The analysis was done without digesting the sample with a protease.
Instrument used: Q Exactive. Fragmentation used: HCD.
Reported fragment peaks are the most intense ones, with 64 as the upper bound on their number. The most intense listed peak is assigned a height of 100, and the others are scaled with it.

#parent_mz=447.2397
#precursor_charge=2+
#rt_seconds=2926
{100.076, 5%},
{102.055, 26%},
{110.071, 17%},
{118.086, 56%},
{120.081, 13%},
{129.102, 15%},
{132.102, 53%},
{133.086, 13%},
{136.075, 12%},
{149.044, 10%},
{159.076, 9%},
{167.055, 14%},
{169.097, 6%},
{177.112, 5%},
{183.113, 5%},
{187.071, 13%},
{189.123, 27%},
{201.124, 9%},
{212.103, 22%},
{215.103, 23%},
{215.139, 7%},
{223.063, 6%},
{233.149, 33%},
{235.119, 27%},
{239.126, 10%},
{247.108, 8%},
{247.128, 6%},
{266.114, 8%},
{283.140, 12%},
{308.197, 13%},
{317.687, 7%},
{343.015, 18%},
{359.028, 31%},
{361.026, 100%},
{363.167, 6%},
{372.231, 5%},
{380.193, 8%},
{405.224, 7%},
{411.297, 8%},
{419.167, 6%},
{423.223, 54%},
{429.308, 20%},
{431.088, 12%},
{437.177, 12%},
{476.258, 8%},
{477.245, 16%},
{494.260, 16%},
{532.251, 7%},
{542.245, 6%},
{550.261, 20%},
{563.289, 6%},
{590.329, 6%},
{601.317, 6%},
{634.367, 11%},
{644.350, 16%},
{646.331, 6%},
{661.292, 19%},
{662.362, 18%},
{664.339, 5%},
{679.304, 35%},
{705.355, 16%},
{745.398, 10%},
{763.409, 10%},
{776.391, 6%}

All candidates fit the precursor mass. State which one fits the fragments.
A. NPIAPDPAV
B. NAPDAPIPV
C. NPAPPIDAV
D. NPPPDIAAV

It is C, NPAPPIDAV. Totals of matched b and y ions: 5 for A, 4 for B, 9 for C and 5 for D.

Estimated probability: 0.99
Fragment annotation: 118.086 [y1], 189.123 [y2], 212.103 [b2], 283.140 [b3], 380.193 [b4], 477.245 [b5], 590.329 [b6], 705.355 [b7], 776.391 [b8], 100.076 [y1-H2O], 266.114 [b3-NH3], 363.167 [b4-NH3]